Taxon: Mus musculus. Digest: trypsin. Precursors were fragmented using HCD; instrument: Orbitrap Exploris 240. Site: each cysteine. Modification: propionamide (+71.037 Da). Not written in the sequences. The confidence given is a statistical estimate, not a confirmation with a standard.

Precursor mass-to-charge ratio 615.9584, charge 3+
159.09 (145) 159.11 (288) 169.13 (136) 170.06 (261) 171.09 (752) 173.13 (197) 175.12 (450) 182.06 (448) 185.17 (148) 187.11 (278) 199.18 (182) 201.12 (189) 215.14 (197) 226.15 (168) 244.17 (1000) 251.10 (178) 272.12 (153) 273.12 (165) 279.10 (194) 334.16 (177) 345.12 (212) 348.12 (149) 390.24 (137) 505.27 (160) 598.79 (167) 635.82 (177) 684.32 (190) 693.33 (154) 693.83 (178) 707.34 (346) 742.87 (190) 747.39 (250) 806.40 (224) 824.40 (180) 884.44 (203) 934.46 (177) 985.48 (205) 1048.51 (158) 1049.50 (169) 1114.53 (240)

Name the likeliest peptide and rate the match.
YDSVSVFNGAVSDDSKR (prob. 99%)

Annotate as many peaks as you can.
175.12 [y1], 251.10 [a2], 279.10 [b2], 348.12 [b3-H2O], 390.24 [y3], 505.27 [y4], 707.34 [y6], 806.40 [y7], 934.46 [y9], 1048.51 [y10]